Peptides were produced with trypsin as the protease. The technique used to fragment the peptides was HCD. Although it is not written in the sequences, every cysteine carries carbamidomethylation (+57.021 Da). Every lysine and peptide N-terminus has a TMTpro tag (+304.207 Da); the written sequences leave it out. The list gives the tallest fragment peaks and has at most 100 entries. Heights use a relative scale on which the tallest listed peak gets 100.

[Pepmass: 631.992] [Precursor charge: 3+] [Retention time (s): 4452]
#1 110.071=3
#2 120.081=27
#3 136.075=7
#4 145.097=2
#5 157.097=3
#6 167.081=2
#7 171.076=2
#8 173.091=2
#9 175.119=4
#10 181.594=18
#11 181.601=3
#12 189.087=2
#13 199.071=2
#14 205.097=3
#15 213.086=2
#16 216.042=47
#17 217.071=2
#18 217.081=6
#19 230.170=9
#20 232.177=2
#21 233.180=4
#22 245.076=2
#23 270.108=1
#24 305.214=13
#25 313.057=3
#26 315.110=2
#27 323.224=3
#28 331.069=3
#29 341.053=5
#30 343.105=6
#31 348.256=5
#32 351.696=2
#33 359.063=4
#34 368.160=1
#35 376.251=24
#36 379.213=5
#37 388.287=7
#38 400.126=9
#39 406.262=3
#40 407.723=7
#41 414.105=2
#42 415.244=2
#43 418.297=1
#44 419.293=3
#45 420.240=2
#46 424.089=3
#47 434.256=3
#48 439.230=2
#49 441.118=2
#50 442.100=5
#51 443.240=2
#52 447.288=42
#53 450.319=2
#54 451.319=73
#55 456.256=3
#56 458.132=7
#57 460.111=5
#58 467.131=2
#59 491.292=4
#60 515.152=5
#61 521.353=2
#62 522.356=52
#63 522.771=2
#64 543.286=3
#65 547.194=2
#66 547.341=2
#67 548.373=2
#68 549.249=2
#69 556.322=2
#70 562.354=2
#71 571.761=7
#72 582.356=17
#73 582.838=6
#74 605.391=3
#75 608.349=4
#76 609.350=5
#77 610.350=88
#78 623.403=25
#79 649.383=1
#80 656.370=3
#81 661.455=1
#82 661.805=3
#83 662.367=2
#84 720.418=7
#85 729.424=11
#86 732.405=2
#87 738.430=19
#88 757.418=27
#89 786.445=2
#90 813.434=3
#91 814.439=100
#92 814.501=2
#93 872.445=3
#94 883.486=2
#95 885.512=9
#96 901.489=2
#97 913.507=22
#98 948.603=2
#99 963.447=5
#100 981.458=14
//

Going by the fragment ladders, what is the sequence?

Precursor neutral mass is 1892.954 Da (m/z 631.992, charge state 3+).

y ladder, starting at 19.018 for water plus a proton, read from the C-terminus:
y1 451.319: +432.301 = K(+304.21)
y2 522.356: +71.037 = A
y3 623.403: +101.047 = T
y4 738.430: +115.027 = D
y5 981.458: +243.028 = Y(+79.97)
Delta mass, final y ion to intact peptide (MH+): 912.50 = an unresolved gap

b series from the N-terminal end, starting value H+ (1.007):
b1 376.251: +375.244 = A with the terminal +304.21
b2 447.288: +71.037 = A
b3 610.350: +163.062 = Y
b4 757.418: +147.068 = F
b5 814.439: +57.021 = G
b6 913.507: +99.068 = V

The peptide matched here is AAYFGVY(+79.97)DTAK; its mass is calculated as 1892.957 Da.

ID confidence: firm, 99%
Fragment matches:
mz,ion
120.081,Imm-F
136.075,Imm-Y
145.097,internal TA-CO
157.097,internal GV
173.091,internal TA
189.087,internal DT-CO
199.071,internal DT-H2O
205.097,internal FG
216.042,Imm-Y(ph)
217.081,internal DT
305.214,cleaved tag
315.110,internal VY(+79.97)-CO
331.069,internal Y(+79.97)D-CO
343.105,internal VY(+79.97)
348.256,a1
359.063,internal Y(+79.97)D
368.160,internal YFG
376.251,b1
400.126,internal GVY(+79.97)
419.293,a2
442.100,internal Y(+79.97)DT-H2O
447.288,b2
451.319,y1
458.132,internal VY(+79.97)D
460.111,internal Y(+79.97)DT
515.152,internal GVY(+79.97)D
522.356,y2
547.194,internal FGVY(+79.97)
582.356,a3
605.391,y3-H2O
610.350,b3
623.403,y3
720.418,y4-H2O
729.424,a4
738.430,y4
757.418,b4
786.445,a5
814.439,b5
885.512,a6
913.507,b6
963.447,y5-H2O
981.458,y5